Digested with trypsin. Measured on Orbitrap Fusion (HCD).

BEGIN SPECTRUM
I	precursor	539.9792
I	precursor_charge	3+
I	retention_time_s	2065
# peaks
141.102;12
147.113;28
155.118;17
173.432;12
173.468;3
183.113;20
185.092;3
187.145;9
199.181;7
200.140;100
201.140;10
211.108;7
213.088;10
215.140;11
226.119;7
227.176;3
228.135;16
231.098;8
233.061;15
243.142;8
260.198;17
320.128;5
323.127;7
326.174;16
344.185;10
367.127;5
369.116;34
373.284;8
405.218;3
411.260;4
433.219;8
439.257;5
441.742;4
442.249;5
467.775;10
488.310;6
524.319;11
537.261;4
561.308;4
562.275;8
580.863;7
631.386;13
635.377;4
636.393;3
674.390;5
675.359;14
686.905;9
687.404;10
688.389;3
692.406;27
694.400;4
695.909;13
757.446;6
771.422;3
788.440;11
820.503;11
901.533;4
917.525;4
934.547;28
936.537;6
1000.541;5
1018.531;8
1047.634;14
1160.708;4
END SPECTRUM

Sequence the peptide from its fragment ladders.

The precursor appears at m/z 539.9792 with charge 3+; its neutral mass is 1616.916 Da.

The y ions, taken from the C-terminus, build up from water plus a proton (19.018):
y1 147.113: +128.095 = K
y2 260.198: +113.085 = L/I
y3 373.284: +113.086 = L/I
y4 488.310: +115.026 = D
y5 635.377: +147.067 = F
y6 692.406: +57.029 = G
y7 820.503: +128.097 = K
y8 934.547: +114.044 = N
y9 1047.634: +113.087 = L/I
y10 1160.708: +113.074 = L/I
Between the last y ion and the whole peptide (MH+): 457.22 = an open gap

These steps get as far as [gap 457.22]LLNKGFDLLK, leaving the gaps open. Read L as L or I.

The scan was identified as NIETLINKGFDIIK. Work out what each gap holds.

NIET weighs 457.217, for the gap of 457.22.
Its calculated mass is 1616.914 Da, and the precursor gives 1616.916.

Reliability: confident
Matched peaks: {"147.113": "y1", "187.145": "y3++", "199.181": "int LI-CO", "200.140": "a2", "211.108": "b2-NH3", "213.088": "int ET-H2O", "215.140": "int TL", "227.176": "int LI", "228.135": "b2", "231.098": "int ET", "260.198": "y2", "320.128": "int GFD", "326.174": "int IET-H2O", "344.185": "int IET", "373.284": "y3", "467.775": "y8++", "488.310": "y4", "524.319": "y9++", "580.863": "y10++", "631.386": "y11++", "635.377": "y5", "674.390": "y6-H2O", "686.905": "y12-H2O++", "687.404": "y12-NH3++", "692.406": "y6", "695.909": "y12++", "820.503": "y7", "917.525": "y8-NH3", "934.547": "y8", "1047.634": "y9", "1160.708": "y10"}